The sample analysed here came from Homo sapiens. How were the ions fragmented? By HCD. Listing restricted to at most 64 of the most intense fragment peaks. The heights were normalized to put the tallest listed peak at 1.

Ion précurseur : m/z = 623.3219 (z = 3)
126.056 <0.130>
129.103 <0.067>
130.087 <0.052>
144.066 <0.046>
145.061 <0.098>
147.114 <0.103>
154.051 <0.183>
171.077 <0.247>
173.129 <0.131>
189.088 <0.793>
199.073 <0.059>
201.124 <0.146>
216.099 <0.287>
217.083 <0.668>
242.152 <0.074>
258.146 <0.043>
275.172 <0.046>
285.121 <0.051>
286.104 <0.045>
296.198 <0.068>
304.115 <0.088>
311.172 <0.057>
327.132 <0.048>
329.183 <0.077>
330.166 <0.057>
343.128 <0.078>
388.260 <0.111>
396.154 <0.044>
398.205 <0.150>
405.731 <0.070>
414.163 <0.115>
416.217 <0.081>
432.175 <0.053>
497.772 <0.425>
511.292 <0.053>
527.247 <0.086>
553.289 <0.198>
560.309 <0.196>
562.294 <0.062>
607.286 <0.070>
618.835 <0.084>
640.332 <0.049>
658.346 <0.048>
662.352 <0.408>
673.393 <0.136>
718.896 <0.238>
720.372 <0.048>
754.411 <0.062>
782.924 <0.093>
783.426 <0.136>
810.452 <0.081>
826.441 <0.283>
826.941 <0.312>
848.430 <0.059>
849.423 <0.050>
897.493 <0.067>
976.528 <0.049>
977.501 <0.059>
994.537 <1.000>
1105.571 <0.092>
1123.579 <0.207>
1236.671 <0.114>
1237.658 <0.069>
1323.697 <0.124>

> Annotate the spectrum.
y_1 +K = 147.11 | y_2 +Q = 275.17 | y_3 +L = 388.26 | y_5 +GD = 560.31 | y_6 +I = 673.39 | y_7 +H = 810.45 | y_7(2+) = 405.73 | y_9 +PS = 994.54 | y_9(2+) = 497.77 | y_10 +E = 1123.58 | y_10(2+) = 562.29 | y_11 +L = 1236.67 | y_11(2+) = 618.84 | y_12 +S = 1323.70 | y_12(2+) = 662.35 | y_13(2+) +L = 718.90 | y_14(2+) +A = 754.41 | y_15(2+) +G = 782.92 | y_16(2+) +S = 826.44 | b_2 +SE = 217.08 | b_3 +S = 304.12 | b_5 +GA = 432.18 | y_1-18 = 129.10 | y_1-17 = 130.09 | y_2-17 = 258.15 | y_9-18 = 976.53 | y_10-18 = 1105.57 | y_10-18(2+) = 553.29 | b_2-18 = 199.07 | b_3-18 = 286.10 | b_4-18 = 343.13 | b_5-18 = 414.16 | b_6-18 = 527.25 | a_2 = 189.09 | int(SG) = 145.06 | int(LS-28) = 173.13 | int(LS) = 201.12 | int(SGA) = 216.10 | int(LQ) = 242.15 | int(SGAL) = 329.18 | int(SLE) = 330.17 | int(PSHIGD) = 607.29 | y_15(2+) iso1 = 783.43 | y_16(2+) iso1 = 826.94

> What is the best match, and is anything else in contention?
{"SESGALSLEPSHIGDLQK": "99%"}

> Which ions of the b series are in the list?
b2, b3 and b5.

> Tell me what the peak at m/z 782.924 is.
mz=782.924; ion=y_15(2+); description=the last 15 residues (GALSLEPSHIGDLQK), charge 2+

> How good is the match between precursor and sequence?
+6.2 ppm, based on a calculated m/z of 623.3181.